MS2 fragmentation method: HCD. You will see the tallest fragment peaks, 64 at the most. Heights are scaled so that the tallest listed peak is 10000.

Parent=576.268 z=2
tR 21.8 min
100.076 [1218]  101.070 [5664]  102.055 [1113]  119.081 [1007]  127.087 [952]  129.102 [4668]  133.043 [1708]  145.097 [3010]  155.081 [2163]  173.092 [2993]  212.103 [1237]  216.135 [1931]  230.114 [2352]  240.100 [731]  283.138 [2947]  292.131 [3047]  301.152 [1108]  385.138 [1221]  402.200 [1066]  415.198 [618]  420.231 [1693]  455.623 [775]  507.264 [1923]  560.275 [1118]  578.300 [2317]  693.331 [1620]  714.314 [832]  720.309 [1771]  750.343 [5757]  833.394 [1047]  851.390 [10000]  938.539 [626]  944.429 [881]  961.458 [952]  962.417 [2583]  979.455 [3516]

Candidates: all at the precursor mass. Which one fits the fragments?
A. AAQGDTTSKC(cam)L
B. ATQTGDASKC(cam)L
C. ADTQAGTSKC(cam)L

Best fit: B
The b and y ion matches total 3 for A, 11 for B and 3 for C.

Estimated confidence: high
Peak assignments: 292.131 is y2, 420.231 is y3, 507.264 is y4, 578.300 is y5, 693.331 is y6, 750.343 is y7, 851.390 is y8, 979.455 is y9, 173.092 is b2, 301.152 is b3, 402.200 is b4, 833.394 is y8-18, 961.458 is y9-18, 962.417 is y9-17, 155.081 is b2-18, 283.138 is b3-18, 714.314 is b8-18, 145.097 is a2, 212.103 is int(TQ-18), 216.135 is int(SK), 230.114 is int(TQ), 101.070 is imm Q, 133.043 is imm C(cam)